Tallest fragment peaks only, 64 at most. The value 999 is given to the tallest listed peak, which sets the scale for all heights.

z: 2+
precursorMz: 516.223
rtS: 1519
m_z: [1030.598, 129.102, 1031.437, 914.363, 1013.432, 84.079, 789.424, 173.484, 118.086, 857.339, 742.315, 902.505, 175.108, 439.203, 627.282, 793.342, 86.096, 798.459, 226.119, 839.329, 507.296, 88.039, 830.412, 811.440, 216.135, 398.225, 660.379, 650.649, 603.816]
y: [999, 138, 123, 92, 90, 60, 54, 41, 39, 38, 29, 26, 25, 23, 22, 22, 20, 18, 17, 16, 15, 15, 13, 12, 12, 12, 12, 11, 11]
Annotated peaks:
118.086: y1 +V
175.108: y2 +G
439.203: b3 +KM(+15.99)Y
627.282: b5 +ST
742.315: b6 +D
857.339: b7 +D
914.363: b8 +G
793.342: b7-CH4SO
839.329: b7-H2O
1031.437: parent
88.039: imm(D)
Match: KM(+15.99)YSTDDGV
Estimated confidence: 0.90
Modified residues: oxidation on M2
Chemical formula: C42H66N10O18S
Calculated mass: 1030.4277 Da
Share of listed intensity explained: 22%
Bond coverage: 5 of 8
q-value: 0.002
Taxon: Homo sapiens
Order not shown by the fragments: K1-Y3, S4-T5

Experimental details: Organism of origin: Homo sapiens. Experimental condition: run type: fraction series; strain: SK-N-MC expressing HLA-A*02:01; material: cells; health: Ewing sarcoma; treatment: untreated; extract: HLA class I peptides (bb7.2 immunoprecipitation); fraction: 1. Measurement was carried out with no protease digestion. Measured on Orbitrap Fusion.